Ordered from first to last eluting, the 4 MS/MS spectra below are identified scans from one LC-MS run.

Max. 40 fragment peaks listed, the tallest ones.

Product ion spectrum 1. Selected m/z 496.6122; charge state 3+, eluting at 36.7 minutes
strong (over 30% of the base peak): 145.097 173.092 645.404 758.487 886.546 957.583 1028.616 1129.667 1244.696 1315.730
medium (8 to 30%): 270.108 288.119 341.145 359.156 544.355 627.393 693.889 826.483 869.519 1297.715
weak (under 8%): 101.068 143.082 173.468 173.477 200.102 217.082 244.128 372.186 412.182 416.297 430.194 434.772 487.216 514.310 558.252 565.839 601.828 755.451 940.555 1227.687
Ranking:
* TAADTAAQITQRKL, probability 99%
Calculated mass: 1486.8104 Da
Fragment assignments: {"int. AA": 143.082, "a2": 145.097, "b2": 173.092, "int. AQ": 200.102, "int. DT": 217.082, "b3": 244.128, "int. ADT-H2O": 270.108, "int. ADT": 288.119, "b4-H2O": 341.145, "b4": 359.156, "int. TAAQ": 372.186, "y3": 416.297, "y7-H2O++": 434.772, "int. TQRK": 514.310, "y4": 544.355, "y5-H2O": 627.393, "y5": 645.404, "y13++": 693.889, "y6": 758.487, "y7-NH3": 869.519, "y7": 886.546, "y8-NH3": 940.555, "y8": 957.583, "y9": 1028.616, "y10": 1129.667, "y11": 1244.696, "y12-H2O": 1297.715, "y12": 1315.730}

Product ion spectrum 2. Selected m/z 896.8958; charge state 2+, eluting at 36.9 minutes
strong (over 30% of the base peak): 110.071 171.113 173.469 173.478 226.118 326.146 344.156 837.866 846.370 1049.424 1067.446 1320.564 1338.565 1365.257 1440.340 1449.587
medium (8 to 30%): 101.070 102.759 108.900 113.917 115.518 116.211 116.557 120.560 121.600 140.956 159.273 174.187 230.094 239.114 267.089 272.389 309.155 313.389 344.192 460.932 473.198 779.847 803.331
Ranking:
* TPQQGDVYTCQVEHTS, probability 90%
Calculated mass: 1791.7734 Da
Fragment assignments: {"imm. Q": 101.070, "imm. H": 110.071, "a2": 171.113, "int. PQ": 226.118, "int. HT": 239.114, "b3-H2O": 309.155, "y3-H2O": 326.146, "y3": 344.156, "y4": 473.198, "y7": 803.331, "y15++": 846.370, "y9-H2O": 1049.424, "y9": 1067.446, "y12": 1338.565, "y13-NH3": 1449.587}

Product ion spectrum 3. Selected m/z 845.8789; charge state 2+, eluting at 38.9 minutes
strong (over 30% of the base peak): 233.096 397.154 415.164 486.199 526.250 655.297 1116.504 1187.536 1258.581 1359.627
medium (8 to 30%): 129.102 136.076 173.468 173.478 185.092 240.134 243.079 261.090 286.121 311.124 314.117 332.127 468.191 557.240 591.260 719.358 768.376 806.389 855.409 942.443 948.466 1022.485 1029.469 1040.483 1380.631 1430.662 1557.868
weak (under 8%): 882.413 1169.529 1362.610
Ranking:
* EMATAASSSSLEKSYE, probability 99%
Calculated mass: 1689.7403 Da
Fragment assignments: {"imm. Y": 136.076, "a2": 233.096, "b2-H2O": 243.079, "b2": 261.090, "y2": 311.124, "b3-H2O": 314.117, "b3": 332.127, "b4-H2O": 415.164, "b5-H2O": 486.199, "y4": 526.250, "b6-H2O": 557.240, "y5": 655.297, "y6": 768.376, "y7": 855.409, "y8": 942.443, "y9": 1029.469, "y10": 1116.504, "y11-H2O": 1169.529, "y11": 1187.536, "y12": 1258.581, "y13": 1359.627, "b14-H2O": 1362.610, "b14": 1380.631, "y14": 1430.662}

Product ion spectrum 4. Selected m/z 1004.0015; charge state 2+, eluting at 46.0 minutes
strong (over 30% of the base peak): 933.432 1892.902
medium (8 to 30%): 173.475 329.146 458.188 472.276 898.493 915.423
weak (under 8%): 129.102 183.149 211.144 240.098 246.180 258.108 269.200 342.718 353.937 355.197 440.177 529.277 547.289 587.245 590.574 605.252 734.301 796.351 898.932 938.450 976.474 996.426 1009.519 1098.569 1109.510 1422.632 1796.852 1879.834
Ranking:
* IPPAGQTEDAEPISEPEKV, probability 90%
Calculated mass: 2005.9844 Da
Fragment assignments: {"a2": 183.149, "b2": 211.144, "y2": 246.180, "y4": 472.276, "b6-NH3": 547.289, "y8": 898.493, "y17++": 898.932, "y18-H2O++": 938.450, "y9-H2O": 1009.519, "y10": 1098.569, "b11": 1109.510, "y17": 1796.852}

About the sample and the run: The biological source of the sample is Homo sapiens. Peptides presented by HLA-DQ8 were immunopurified from one EBV-transformed B lymphoblastoid cell line to identify linear, spliced and modified peptides. The design is a single sample split into HPLC fractions, with no comparison between conditions. Sample conditions: material: B lymphoblastoid cells (EBV-transformed), HLA-DQ8 immunopurified peptides; extract: anti-HLA-DQ immunoaffinity, acid elution. Undigested sample; no protease applied. Acquisition instrument: Orbitrap Fusion.